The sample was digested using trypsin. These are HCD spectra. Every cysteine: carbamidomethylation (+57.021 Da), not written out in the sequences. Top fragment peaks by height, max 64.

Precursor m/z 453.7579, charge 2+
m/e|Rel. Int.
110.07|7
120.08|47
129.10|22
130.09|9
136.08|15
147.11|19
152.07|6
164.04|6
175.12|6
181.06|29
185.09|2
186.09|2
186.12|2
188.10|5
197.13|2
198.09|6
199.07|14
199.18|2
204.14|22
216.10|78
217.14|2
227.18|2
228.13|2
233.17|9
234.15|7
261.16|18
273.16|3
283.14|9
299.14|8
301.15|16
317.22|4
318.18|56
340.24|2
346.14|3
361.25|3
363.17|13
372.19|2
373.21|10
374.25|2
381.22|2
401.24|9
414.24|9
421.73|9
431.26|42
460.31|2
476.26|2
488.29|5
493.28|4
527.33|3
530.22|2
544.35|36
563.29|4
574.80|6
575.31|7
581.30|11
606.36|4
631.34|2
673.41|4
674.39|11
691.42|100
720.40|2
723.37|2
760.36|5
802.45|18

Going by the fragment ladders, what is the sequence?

Precursor m/z = 453.7579, charge = 2+, neutral mass = 905.501 Da.

y ladder, starting at 19.018 for water plus a proton, read from the C-terminus:
y1 147.11: +128.09 = K
y2 204.14: +57.03 = G
y3 318.18: +114.04 = N
y4 431.26: +113.08 = L/I
y5 544.35: +113.09 = L/I
y6 691.42: +147.07 = F
Gap between the last y ion and the whole peptide (MH+): 215.09 = possibly N + T, or Q + S (order not shown)

b series, reading in from the N-terminus, initial value a proton (1.007):
b2 216.10: +215.09 = possibly N + T, or Q + S (order not shown)
b3 363.17: +147.07 = F
b4 476.26: +113.09 = L/I

Together the steps give <215.09>FLLNGK, with each open stretch written as its mass. L is written for L/I.

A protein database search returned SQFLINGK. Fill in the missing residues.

SQ weighs 215.091, for the gap of 215.09.
Peptide mass: 905.497 Da (calculated).

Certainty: very high
Peaks accounted for: immonium F at 120.08 | y_1-H2O at 129.10 | y_1-NH3 at 130.09 | y_1 at 147.11 | y_2-H2O at 186.12 | a_2 at 188.10 | b_2-H2O at 198.09 | b_2-NH3 at 199.07 | int. LI-CO at 199.18 | y_2 at 204.14 | b_2 at 216.10 | int. LI at 227.18 | int. IN at 228.13 | int. FL-CO at 233.17 | int. FL at 261.16 | y_3-NH3 at 301.15 | y_3 at 318.18 | b_3-NH3 at 346.14 | b_3 at 363.17 | int. FLI at 374.25 | y_4-NH3 at 414.24 | y_4 at 431.26 | b_4 at 476.26 | int. FLIN at 488.29 | y_5 at 544.35 | y_6-NH3 at 674.39 | y_6 at 691.42 | y_7-NH3 at 802.45